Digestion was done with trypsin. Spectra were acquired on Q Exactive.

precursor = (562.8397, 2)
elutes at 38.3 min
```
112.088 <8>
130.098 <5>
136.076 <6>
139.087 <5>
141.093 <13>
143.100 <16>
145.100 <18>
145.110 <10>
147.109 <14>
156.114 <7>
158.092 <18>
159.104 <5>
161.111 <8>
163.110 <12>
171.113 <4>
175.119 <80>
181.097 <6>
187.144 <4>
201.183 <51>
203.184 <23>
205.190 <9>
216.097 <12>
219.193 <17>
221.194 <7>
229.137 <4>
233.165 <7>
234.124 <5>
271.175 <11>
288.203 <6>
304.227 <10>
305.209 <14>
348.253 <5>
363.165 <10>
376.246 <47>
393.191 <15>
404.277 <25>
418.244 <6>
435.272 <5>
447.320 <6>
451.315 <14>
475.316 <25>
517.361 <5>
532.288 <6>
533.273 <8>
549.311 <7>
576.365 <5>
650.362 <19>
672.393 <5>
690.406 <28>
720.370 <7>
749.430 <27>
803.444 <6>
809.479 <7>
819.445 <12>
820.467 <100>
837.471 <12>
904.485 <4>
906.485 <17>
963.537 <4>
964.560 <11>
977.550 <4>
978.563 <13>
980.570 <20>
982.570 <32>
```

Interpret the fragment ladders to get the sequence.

The precursor at m/z 562.8397, charge 2+, has a neutral mass of 1123.665 Da.

With water plus a proton (19.018) as the starting point, the y ladder from the C-terminus reads:
y1 175.119: +156.101 = R
y2 288.203: +113.084 = L/I
y3 435.272: +147.069 = F
y4 549.311: +114.039 = N
y5 650.362: +101.051 = T
y6 749.430: +99.068 = V
Difference between MH+ and the last y ion: 375.24 = A with the terminal +304.21

Here is the b series, read from the N-terminus and starting from a proton (1.007):
b1 376.246: +375.239 = A with the terminal +304.21
b2 475.316: +99.070 = V
b3 576.365: +101.049 = T
b4 690.406: +114.041 = N
b5 837.471: +147.065 = F
End of the b ladder to MH+ - H2O: 269.19 = possibly L/I + R (order not shown)

Spectrum assigned to [+304.2054]-AVTNFIR (calc. 1123.666 Da). Note that the steps do not separate L from I.

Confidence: 0.99
Peak identities: 175.119 y1 | 376.246 b1 | 690.406 b4 | 749.430 y6 | 475.316 b2 | 650.362 y5 | 158.092 y1-NH3 | 837.471 b5 | 216.097 internal TN | 271.175 y2-NH3 | 363.165 internal TNF | 112.088 imm(R-NH3) | 549.311 y4 | 809.479 a5 | 447.320 a2 | 532.288 y4-NH3 | 418.244 y3-NH3 | 288.203 y2 | 348.253 a1 | 435.272 y3 | 576.365 b3 | 672.393 b4-H2O